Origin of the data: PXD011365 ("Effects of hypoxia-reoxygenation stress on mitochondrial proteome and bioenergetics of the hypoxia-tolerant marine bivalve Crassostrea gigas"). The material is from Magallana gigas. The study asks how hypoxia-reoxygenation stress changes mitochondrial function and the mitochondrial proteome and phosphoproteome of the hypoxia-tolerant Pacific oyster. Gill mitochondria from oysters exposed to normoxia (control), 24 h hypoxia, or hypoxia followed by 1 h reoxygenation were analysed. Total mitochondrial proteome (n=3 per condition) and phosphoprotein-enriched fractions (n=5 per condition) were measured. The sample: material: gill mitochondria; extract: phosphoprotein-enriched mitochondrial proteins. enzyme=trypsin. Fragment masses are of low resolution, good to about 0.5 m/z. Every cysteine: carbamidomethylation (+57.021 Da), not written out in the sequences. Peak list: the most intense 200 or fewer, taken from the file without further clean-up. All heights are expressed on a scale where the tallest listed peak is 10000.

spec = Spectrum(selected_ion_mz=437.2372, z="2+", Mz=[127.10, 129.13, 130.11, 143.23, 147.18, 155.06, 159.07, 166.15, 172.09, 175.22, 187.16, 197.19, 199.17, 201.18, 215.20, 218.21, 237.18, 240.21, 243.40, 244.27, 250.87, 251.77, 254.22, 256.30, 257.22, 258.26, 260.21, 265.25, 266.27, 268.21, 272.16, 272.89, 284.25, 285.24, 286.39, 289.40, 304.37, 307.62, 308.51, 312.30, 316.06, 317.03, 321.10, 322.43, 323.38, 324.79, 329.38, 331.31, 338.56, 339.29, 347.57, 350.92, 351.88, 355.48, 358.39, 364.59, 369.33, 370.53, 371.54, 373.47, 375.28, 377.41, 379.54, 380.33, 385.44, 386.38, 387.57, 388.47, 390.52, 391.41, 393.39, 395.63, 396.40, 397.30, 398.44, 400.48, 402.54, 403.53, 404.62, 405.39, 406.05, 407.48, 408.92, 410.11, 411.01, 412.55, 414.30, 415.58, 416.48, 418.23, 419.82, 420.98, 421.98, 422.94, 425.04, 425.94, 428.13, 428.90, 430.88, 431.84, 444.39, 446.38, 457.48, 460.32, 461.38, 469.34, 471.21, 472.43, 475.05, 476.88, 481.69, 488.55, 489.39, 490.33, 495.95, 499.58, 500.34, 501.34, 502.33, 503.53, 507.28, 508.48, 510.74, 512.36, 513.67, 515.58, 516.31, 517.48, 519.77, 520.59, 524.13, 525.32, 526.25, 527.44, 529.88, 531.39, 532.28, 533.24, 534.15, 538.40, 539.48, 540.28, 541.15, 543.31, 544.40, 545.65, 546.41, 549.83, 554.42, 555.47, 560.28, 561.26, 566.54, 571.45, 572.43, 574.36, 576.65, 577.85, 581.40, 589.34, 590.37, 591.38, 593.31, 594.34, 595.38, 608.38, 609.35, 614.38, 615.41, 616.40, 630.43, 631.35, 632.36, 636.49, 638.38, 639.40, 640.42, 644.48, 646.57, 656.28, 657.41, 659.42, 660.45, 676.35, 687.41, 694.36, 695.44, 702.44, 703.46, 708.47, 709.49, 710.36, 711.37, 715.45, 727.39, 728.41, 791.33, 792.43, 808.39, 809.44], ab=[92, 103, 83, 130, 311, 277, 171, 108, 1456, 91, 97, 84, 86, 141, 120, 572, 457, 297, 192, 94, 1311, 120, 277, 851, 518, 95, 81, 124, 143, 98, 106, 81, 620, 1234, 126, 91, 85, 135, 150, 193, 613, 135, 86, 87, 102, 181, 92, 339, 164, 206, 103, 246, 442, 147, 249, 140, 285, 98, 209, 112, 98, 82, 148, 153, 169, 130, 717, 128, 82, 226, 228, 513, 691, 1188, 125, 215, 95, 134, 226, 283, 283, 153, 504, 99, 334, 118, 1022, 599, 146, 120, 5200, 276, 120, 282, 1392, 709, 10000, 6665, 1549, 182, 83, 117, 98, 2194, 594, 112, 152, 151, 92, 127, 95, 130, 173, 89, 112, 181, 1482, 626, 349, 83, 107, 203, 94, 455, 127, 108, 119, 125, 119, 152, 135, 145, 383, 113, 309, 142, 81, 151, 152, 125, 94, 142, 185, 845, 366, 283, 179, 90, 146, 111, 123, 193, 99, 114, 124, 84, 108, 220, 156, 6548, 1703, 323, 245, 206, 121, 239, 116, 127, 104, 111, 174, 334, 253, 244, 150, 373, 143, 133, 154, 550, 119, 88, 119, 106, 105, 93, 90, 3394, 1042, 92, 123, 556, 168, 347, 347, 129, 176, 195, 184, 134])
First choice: GNLEEIAK (0.99)
Modifications: none | Formula: C37H64N10O14 | Calculated mass: 872.4603 Da | Precursor mass error: -0.6 ppm | Explained intensity: 43%
Fragment ions: 147.18 y1, 155.06 b2-17, 172.09 b2, 218.21 y2, 285.24 b3, 331.31 y3, 397.30 b4-17, 398.44 b4-17 M+1, 414.30 b4, 428.13 prec-18(2+), 460.32 y4, 461.38 y4 M+1, 526.25 b5-17, 527.44 b5-17 M+1, 543.31 b5, 544.40 b5 M+1, 589.34 y5, 590.37 y5 M+1, 639.40 b6-17, 640.42 b6-17 M+1, 656.28 b6, 657.41 b6 M+1, 702.44 y6, 703.46 y6 M+1, 710.36 b7-17, 711.37 b7-17 M+1, 727.39 b7, 728.41 b7 M+1